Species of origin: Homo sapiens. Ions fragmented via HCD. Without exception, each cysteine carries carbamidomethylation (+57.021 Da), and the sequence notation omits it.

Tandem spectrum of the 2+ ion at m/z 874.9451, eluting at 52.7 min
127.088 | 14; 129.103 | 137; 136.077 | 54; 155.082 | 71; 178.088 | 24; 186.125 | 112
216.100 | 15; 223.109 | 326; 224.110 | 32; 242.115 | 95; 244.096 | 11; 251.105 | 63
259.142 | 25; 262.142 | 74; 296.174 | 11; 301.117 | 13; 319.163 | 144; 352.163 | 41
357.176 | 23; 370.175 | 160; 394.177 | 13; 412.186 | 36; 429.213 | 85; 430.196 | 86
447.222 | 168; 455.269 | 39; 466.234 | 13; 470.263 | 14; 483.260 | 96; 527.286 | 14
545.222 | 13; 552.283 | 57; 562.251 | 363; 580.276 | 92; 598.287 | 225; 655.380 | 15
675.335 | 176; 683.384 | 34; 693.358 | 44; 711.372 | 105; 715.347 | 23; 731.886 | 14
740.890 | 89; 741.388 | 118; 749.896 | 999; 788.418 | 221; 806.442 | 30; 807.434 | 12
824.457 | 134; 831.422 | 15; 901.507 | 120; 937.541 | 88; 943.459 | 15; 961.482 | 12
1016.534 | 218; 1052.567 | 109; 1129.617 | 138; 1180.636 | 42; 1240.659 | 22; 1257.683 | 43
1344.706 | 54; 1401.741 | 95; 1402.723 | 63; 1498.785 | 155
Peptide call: SYPGSQLDILIDQGKD
Match confidence: firm, 99%
Alternatives: none close
Theoretical neutral mass: 1747.8628 Da
Intensity explained: 79%
Bonds covered: 14 of 15
Protein match: S-formylglutathione hydrolase (ESD, P10768)
Protein's organism: Homo sapiens
Order taken from the database: K15-D16
Peak identities:
mz,ion
127.088,PG-CO internal
136.077,Imm-Y
155.082,PG internal
186.125,GK internal
216.100,SQ internal
223.109,a2
242.115,PGS internal
244.096,DQ internal
251.105,b2
262.142,y2
301.117,DQG internal
319.163,y3
357.176,QLD internal
370.175,PGSQ internal
429.213,y4-H2O
430.196,y4-NH3
447.222,y4
470.263,QLDI internal
483.260,PGSQL internal
545.222,y5-NH3
562.251,y5
598.287,PGSQLD internal
675.335,y6
715.347,b7-H2O
740.890,y14-H2O^2+
741.388,y14-NH3^2+
749.896,y14^2+
788.418,y7
831.422,y15^2+
901.507,y8
943.459,b9-H2O
1016.534,y9
1129.617,y10
1240.659,y11-NH3
1257.683,y11
1344.706,y12
1401.741,y13
1498.785,y14